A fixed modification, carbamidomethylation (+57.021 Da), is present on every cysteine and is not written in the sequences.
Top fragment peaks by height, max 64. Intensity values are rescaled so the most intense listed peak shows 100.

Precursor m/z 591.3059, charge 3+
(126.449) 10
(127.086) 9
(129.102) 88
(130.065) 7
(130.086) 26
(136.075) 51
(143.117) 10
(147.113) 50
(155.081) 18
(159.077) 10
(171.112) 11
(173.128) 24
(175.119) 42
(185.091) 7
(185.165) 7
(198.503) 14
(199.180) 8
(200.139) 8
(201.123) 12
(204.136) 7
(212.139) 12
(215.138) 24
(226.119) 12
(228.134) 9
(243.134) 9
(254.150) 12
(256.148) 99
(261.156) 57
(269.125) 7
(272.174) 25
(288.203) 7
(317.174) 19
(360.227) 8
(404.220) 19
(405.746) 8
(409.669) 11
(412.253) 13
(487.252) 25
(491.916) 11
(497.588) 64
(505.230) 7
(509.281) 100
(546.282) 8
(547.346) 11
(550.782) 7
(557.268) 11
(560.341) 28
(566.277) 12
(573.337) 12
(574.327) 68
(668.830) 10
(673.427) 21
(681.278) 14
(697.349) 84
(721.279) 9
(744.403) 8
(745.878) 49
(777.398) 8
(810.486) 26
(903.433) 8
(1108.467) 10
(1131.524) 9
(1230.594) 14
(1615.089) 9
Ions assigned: 147.113 = y_1 +K | 261.156 = y_2 +N | 360.227 = y_3 +V | 560.341 = y_5 +SL | 673.427 = y_6 +I | 810.486 = y_7 +H | 405.746 = y_7²⁺ | 697.349 = y_13²⁺ | 745.878 = y_14²⁺ +P | 497.588 = y_14³⁺ | 129.102 = y_1-H2O | 130.086 = y_1-NH3 | 254.150 = a_3 | 269.125 = PGN internal
Suggested sequence: [-17.0265]-QGLPGNSGHMHISLVNK
Confidence: 90%
Alternatives: none
Modified residues: cyclisation to pyroglutamate on the N-terminus
Molecular formula: C76H122N24O23S
Protein: Glutamine synthetase (SMACR_05987, A0A8S8ZW67)
Protein positions: 246-262
Precursor neutral mass: 1770.896 Da

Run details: Origin (species): Sordaria macrospora. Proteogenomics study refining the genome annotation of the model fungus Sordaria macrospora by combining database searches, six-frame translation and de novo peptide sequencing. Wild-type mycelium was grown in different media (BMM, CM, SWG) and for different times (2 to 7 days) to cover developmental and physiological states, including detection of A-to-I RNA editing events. Conditions of this sample: strain: R19027 (wild type); genotype: wild type; genome: PRJNA391581; material: mycelium; time: 7 days; medium: BMM liquid medium; method: trypsin digestion, pH 8. Protein digestion was performed with trypsin.